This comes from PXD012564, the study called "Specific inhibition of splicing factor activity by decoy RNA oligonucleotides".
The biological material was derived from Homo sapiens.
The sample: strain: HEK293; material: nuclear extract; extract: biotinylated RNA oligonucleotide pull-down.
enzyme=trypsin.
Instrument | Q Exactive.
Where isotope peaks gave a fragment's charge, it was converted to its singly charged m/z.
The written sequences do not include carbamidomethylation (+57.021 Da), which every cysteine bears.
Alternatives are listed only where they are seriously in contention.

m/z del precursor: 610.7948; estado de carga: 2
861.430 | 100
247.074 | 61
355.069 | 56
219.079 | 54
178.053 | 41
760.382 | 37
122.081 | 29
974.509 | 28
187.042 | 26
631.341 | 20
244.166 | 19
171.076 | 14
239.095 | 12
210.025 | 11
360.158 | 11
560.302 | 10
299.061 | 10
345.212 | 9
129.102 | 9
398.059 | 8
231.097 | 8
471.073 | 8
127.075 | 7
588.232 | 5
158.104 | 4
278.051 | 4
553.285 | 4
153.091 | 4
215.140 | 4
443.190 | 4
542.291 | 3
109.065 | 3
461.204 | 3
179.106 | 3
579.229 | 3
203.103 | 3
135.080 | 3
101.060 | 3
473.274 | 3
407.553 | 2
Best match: DMITEASQTPK
Probability: 99%
Monoisotopic mass: 1219.5755 Da | Matched intensity: 60% | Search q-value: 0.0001 | From protein: Large ribosomal subunit protein mL62 (MRPL58, Q14197) | Position in protein: 156-166 | Order not shown by the fragments: P10-K11
Peaks accounted for:
- y1-H2O, 129.10
- int(TE-CO), 203.10
- int(IT), 215.14
- a2, 219.08
- int(TE), 231.10
- y2, 244.17
- b2, 247.07
- y3, 345.21
- b3, 360.16
- b4-H2O, 443.19
- b4, 461.20
- y4, 473.27
- y5-H2O, 542.29
- y10 2+, 553.29
- y5, 560.30
- y6, 631.34
- y7, 760.38
- y8, 861.43
- y9, 974.51